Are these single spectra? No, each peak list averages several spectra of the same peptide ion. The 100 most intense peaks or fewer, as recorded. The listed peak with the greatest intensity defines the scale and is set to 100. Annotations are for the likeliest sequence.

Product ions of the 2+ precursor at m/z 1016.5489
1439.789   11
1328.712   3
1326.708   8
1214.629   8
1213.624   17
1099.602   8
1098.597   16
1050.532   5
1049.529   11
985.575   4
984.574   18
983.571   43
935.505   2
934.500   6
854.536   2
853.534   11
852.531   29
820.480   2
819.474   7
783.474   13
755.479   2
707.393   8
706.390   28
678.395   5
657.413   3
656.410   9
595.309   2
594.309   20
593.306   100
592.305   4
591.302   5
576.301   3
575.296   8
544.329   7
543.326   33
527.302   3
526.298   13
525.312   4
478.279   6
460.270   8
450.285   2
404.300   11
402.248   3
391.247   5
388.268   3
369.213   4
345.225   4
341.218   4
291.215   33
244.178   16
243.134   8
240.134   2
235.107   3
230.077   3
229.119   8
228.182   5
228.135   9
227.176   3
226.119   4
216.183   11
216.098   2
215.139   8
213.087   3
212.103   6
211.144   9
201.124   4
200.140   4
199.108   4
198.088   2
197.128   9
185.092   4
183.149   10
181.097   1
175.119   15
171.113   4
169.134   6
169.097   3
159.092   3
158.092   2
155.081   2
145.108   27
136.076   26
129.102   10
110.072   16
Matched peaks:
- y1 +R, 175.12
- y3 +GI, 345.23
- y5 +PT, 543.33
- y6 +L, 656.41
- y7 +V, 755.48
- y8 +P, 852.53
- y9 +M, 983.57
- y10 +D, 1098.60
- y11 +D, 1213.62
- y12 +I, 1326.71
- y13 +L, 1439.79
- b1 +[iTRAQ4plex]-V, 244.18
- b2 +F, 391.25
- b3 +S, 478.28
- b4 +D, 593.31
- b5 +L, 706.39
- b6 +I, 819.47
- b7 +D, 934.50
- b8 +D, 1049.53
- y1-NH3, 158.09
- y5-H2O, 525.31
- y5-NH3, 526.30
- b3-H2O, 460.27
- b4-H2O, 575.30
- a1, 216.18
- a3, 450.29
- a5, 678.40
- int(PV-CO), 169.13
- int(GI), 171.11
- int(PT-H2O), 181.10
- int(LP-CO), 183.15
- int(PV), 197.13
- int(PT), 199.11
- int(DL-CO), 201.12
- int(LP), 211.14
- int(LI), 227.18
- int(DL), 229.12
- int(FS), 235.11
- int(LPTG), 369.21
- cleaved tag, 145.11
- y5-NH3 iso1, 527.30
- y5 iso1, 544.33
- b4-H2O iso1, 576.30
- b4 iso1, 594.31
- b4 iso2, 595.31
- y6 iso1, 657.41
- b5 iso1, 707.39
- b6 iso1, 820.48
- y8 iso1, 853.53
- y8 iso2, 854.54
- b7 iso1, 935.51
- y9 iso1, 984.57
- y9 iso2, 985.58
- b8 iso1, 1050.53
- y10 iso1, 1099.60
- y11 iso1, 1214.63
Ranking: {"[iTRAQ4plex]-VFSDLIDDMPVLPTGIR": "99%"}
Modified residues: an iTRAQ 4-plex tag on the N-terminus
Elemental formula: C89[13C]3H150N21[15N]O27S
Theoretical neutral mass: 2031.0832 Da
Share of listed intensity explained: 76%
Residues the ladder does not order: P13-T14, G15-I16

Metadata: The sample comes from Plasmodium falciparum. Peptide fragmentation: HCD.